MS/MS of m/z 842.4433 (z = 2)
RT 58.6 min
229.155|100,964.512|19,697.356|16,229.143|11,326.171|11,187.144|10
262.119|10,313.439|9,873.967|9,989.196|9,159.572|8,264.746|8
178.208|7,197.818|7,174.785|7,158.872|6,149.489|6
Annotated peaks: 229.155 y2 +PL | 326.171 b3 +DPL | 697.356 b7 | 964.512 b10 +PAV | 262.119 int. FN
Sequence: DPLLGSNPAVVFNMPL [0.90]
Modified residues: none; Elemental formula: C77H122N18O22S; Theoretical neutral mass: 1682.8702 Da; Intensity explained: 62%; Bonds covered: 4 of 15; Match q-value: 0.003; Species: Flavobacterium johnsoniae; Observed mass: 1682.872 Da; Peptide ends: one end was not made by the enzyme

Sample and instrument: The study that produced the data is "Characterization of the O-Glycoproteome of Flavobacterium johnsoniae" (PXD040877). In terms of species, the sample is from Flavobacterium johnsoniae UW101. Cells fractionated into membrane, soluble and culture fluid; SDS-PAGE, 12 gel bands excised, in-gel trypsin digestion; label-free LC-MS/MS on Orbitrap Fusion Lumos. Sample conditions: strain: UW101; extract: SDS-PAGE gel bands, trypsin digest. Protein digestion was performed with trypsin. MS/MS acquired on Orbitrap Fusion Lumos.